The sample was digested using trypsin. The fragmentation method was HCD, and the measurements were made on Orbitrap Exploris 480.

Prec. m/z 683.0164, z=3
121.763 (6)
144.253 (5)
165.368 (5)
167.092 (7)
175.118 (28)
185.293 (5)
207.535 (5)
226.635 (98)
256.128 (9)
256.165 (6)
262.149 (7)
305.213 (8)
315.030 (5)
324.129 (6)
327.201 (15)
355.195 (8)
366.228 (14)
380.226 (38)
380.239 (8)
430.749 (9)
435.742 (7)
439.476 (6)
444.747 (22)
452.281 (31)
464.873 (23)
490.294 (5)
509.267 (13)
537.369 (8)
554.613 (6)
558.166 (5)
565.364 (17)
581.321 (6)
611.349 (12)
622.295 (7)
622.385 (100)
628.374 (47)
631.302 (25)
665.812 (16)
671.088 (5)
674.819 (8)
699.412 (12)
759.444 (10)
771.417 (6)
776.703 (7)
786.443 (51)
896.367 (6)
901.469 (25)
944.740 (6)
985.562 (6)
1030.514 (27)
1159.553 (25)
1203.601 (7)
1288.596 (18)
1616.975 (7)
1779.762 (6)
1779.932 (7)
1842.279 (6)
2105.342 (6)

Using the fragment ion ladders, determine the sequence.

Precursor m/z 683.0164, charge 3+, neutral mass 2046.027 Da.

y series (read from the C-terminus; start 19.018, water plus a proton):
y1 175.118: +156.100 = R
y(n) 628.374: +453.256 = a gap that this step does not resolve
y(n) 699.412: +71.038 = A
y(n) 786.443: +87.031 = S
y(n) 901.469: +115.026 = D
y(n) 1030.514: +129.045 = E
y(n) 1159.553: +129.039 = E
y(n) 1288.596: +129.043 = E
Gap between the last y ion and the whole peptide (MH+): 758.44 = a gap that this step does not resolve

Starting from a proton (1.007), the b series reads from the N-terminus:
b1 452.281: +451.274 = F with the terminal +304.21
b2 565.364: +113.083 = L/I
b3 622.385: +57.021 = G
b4 759.444: +137.059 = H

Sequence with mass gaps: (tmtpro)-FLGHEEEDSA[453.256 Da]R. Mass does not tell L from I, so L stands for either.

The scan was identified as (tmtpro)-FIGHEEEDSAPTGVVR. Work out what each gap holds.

The gap of 453.256 is PTGVV, calculated 453.259.
The peptide's calculated mass is 2046.034 Da.

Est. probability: 99%
Fragment assignments: 175.118 [y1]; 256.128 [internal SAP]; 256.165 [internal GVV]; 305.213 [intact tag]; 324.129 [internal GHE]; 355.195 [internal PTGV]; 380.226 [b4++]; 435.742 [b5-H2O++]; 444.747 [b5++]; 452.281 [b1]; 509.267 [b6++]; 537.369 [a2]; 565.364 [b2]; 611.349 [y6-NH3]; 622.295 [b8-H2O++]; 622.385 [b3]; 628.374 [y6]; 631.302 [b8++]; 665.812 [b9-H2O++]; 674.819 [b9++]; 699.412 [y7]; 759.444 [b4]; 786.443 [y8]; 901.469 [y9]; 1030.514 [y10]; 1159.553 [y11]; 1288.596 [y12]